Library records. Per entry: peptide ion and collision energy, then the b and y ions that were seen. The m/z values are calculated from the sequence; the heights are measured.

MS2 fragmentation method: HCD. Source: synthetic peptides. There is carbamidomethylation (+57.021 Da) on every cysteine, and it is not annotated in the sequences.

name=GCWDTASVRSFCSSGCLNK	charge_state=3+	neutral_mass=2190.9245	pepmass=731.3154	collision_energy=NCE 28
        m/z intensidade  atribuição
    147.113           5          y1
    218.059          38          b2
    261.156           4          y2
    374.240           3          y3
    404.139           3          b3
    519.166           3          b4
    591.292           3          y5
    620.213           1          b5
    658.298           7       y11++
    678.324           1          y6
    707.832           8       y12++
    751.348          28       y13++
    765.356           4          y7
    786.867          30       y14++
    837.390          43       y15++
    894.904          63       y16++
    925.387           4          y8
    987.943         100       y17++
   1072.455           2          y9
   1159.487           1         y10
//

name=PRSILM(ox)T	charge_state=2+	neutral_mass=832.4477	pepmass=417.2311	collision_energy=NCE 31
        m/z intensidade  atribuição
    120.066          18          y1
    227.642           4        b4++
    254.161           8          b2
    267.101          12          y2
    284.184           7        b5++
    341.193          11          b3
    357.702           2        b6++
    380.185           1          y3
    454.277          54          b4
    567.361         100          b5
    714.397          10          b6
//

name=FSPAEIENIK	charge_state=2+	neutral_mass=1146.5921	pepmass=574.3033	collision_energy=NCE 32
        m/z intensidade  atribuição
    147.113           5          y1
    235.108          10          b2
    260.197           2          y2
    374.240           4          y3
    457.253         100        y8++
    500.769           1        y9++
    503.282           7          y4
    616.366          11          y5
    745.409          25          y6
    816.446          26          y7
    913.499          25          y8
   1000.531           3          y9
//

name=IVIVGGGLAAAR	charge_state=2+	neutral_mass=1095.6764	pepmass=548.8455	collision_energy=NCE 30
        m/z intensidade  atribuição
    175.119           6          y1
    213.160          83          b2
    246.156           1          y2
    317.193           2          y3
    326.244          32          b3
    386.227           3        y9++
    388.230           5          y4
    425.312           3          b4
    442.769           4       y10++
    501.314           2          y5
    558.336           4          y6
    615.357          17          y7
    672.379         100          y8
    771.447          58          y9
    884.531          44         y10
    983.600           3         y11
//

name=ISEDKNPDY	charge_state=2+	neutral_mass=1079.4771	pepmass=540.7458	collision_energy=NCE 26
        m/z intensidade  atribuição
    182.081          22          y1
    201.123          40          b2
    297.108           3          y2
    330.166           2          b3
    394.161          16          y3
    440.688           2        y7++
    445.193           4          b4
    450.209          27        b8++
    484.204           9        y8++
    508.204           6          y4
    573.288           4          b5
    636.299           6          y5
    687.331          18          b6
    751.326          25          y6
    784.384           1          b7
    880.368          65          y7
    899.411          25          b8
    967.400         100          y8
//

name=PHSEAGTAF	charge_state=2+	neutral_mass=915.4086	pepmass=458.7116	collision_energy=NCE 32
        m/z intensidade  atribuição
    166.086         100          y1
    235.119          23          b2
    237.123          15          y2
    451.194           7          b4
    522.231           9          b5
    579.252           8          b6
    680.300          11          b7
    751.337           7          b8
//